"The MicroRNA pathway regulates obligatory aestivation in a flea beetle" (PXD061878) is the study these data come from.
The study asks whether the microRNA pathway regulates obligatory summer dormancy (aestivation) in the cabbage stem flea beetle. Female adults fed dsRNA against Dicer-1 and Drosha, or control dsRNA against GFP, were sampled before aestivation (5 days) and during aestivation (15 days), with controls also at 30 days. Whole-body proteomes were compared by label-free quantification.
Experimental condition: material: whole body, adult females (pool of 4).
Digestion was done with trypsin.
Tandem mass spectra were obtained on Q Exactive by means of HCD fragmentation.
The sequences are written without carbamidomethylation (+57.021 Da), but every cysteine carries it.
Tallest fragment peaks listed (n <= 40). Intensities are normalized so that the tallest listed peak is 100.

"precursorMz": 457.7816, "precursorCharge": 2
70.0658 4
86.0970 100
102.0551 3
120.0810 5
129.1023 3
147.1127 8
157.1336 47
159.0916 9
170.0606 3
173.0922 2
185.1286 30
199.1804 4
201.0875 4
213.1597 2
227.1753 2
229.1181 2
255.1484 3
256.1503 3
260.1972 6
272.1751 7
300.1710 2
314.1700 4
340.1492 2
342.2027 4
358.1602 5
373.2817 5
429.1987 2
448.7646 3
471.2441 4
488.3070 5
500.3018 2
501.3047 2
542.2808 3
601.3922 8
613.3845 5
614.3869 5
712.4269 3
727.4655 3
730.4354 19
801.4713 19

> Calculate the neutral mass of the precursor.
Taking the proton mass 1.00728 off the m/z and then multiplying by 2 gives 913.549 Da.

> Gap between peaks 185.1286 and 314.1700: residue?
For a gap of 129.0414, the match is glutamate (E), with residue mass 129.0426.

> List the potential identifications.
LAELDLLK [very strong, 98%]

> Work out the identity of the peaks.
L/I immonium (86.0970); E immonium (102.0551); y1-H2O (129.1023); y1 (147.1127); a2 (157.1336); int AE-CO (173.0922); b2 (185.1286); int LL-CO (199.1804); int AE (201.0875); int LL (227.1753); int LD (229.1181); y2 (260.1972); b3 (314.1700); int ELD-H2O (340.1492); int LDL (342.2027); int ELD (358.1602); y3 (373.2817); int AELD (429.1987); int ELDL (471.2441); y4 (488.3070); b5 (542.2808); y5 (601.3922); y6-H2O (712.4269); y6 (730.4354); y7 (801.4713)

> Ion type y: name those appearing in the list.
y1, y2, y3, y4, y5, y6 and y7.

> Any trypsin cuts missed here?
The peptide contains none.